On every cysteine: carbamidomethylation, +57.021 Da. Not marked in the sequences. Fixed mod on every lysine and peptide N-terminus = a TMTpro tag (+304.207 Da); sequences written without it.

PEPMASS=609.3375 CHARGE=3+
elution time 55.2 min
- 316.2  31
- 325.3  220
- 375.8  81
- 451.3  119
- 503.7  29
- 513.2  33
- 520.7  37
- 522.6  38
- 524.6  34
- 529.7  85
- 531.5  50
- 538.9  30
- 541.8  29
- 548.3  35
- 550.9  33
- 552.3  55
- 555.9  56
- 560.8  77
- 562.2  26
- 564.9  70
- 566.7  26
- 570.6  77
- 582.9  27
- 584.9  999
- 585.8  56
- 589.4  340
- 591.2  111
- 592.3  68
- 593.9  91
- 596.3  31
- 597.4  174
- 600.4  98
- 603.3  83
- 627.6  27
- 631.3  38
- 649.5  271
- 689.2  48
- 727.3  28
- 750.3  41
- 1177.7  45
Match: IS[Phospho]LNTYTPTK, 0.45 / ISLNT[Phospho]YTPTK, 0.35 / ISLNTY[Phospho]TPTK, 0.15
The doubt is over which residue is modified.
Observed mass: 1824.991 Da
Interpreted peaks for the first candidate: 451.3 (y1), 552.3 (y2), 649.5 (y3), 325.3 (y3 2+), 750.3 (y4), 375.8 (y4 2+), 564.9 (y7 2+), 584.9 (b2), 538.9 (b6 2+), 589.4 (b7 2+), 631.3 (y3-H2O), 555.9 (y7-H2O 2+), 600.4 (b3-H3PO4), 529.7 (b6-H2O 2+), 603.3 (parent-H2O 3+), 585.8 (b2 isotope)

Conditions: The sample analysed here came from Mus musculus. Sample conditions: strain: Collaborative Cross strains (mixed in multiplex); material: kidney; treatment: fasted 6 hours; extract: Fe-NTA phosphopeptide enrichment; multiplexed samples: male and female mice of 58 Collaborative Cross strains plus pooled reference. The enzyme used for digestion was Lys-C. These are CID spectra. Fragment m/z values are accurate only to about 0.5.